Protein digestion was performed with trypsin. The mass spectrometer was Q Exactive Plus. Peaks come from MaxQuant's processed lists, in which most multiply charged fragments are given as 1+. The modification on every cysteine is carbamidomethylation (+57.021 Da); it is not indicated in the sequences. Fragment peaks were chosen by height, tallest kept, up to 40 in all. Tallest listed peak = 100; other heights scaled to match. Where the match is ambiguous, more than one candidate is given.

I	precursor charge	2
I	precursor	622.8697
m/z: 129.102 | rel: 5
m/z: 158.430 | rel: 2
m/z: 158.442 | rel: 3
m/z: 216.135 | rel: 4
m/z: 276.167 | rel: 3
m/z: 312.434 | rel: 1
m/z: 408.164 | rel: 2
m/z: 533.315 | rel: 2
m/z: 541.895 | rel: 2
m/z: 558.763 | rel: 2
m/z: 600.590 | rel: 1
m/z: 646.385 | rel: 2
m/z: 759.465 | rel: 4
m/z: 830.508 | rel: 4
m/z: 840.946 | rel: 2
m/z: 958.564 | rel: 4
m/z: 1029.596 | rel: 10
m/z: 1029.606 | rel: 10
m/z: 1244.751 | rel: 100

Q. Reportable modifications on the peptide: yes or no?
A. None.

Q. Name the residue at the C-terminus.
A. R = arginine.

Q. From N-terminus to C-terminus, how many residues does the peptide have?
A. 11 amino acid residues.

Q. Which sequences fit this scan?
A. SKAQALLKETR (0.99)

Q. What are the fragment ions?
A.
216.135 b2
276.167 y2
533.315 y4
646.385 y5
759.465 y6
830.508 y7
958.564 y8
1029.606 y9

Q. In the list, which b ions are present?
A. b2.

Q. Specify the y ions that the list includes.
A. y2, y4, y5, y6, y7, y8 and y9.

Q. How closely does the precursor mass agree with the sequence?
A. The m/z calculates to 622.8697, so the error is 0.0 ppm.

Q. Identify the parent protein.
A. Uncharacterized protein YgaM (ygaM, P0ADQ9), residues 48 to 58.